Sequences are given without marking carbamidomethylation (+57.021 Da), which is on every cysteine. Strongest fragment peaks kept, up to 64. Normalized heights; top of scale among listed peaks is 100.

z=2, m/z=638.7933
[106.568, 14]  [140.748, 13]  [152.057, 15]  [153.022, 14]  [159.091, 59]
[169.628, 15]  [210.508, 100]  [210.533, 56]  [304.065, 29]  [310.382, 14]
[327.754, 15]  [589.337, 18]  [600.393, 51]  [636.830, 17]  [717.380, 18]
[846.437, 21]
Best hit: DEWEQVNTQK - 90%
Modifications: none
Precursor error: -0.9 ppm
Source protein: Heat shock protein 90, putative (TGME49_244560, A0A125YHZ8)
Position in protein: 348-357
Observed mass: 1275.572 Da
Peak identities:
[106.568, 14][?]  [140.748, 13][?]  [152.057, 15][?]  [153.022, 14][?]  [159.091, 59][Imm-W]
[169.628, 15][?]  [210.508, 100][?]  [210.533, 56][?]  [304.065, 29][?]  [310.382, 14][?]
[327.754, 15][?]  [589.337, 18][y5]  [600.393, 51][?]  [636.830, 17][?]  [717.380, 18][y6]
[846.437, 21][y7]

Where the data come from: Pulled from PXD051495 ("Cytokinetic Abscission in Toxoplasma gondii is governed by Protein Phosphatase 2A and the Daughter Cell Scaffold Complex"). Organism of origin: Toxoplasma gondii. The study characterizes a predicted protein phosphatase 2A complex (PP2A-2) and Daughter Cell Scaffold proteins needed for cytokinetic abscission in Toxoplasma gondii tachyzoites. Co-immunoprecipitation of epitope-tagged PP2A-A2 (myc) and PP2A-C2 (Ty) from conditional knockdown strains, with the parental DiCre strain as control, was analysed by mass spectrometry to find interacting partners, in one biological replicate; the soluble input fraction was also analysed. Proteolysis: trypsin. Acquired on Q Exactive HF.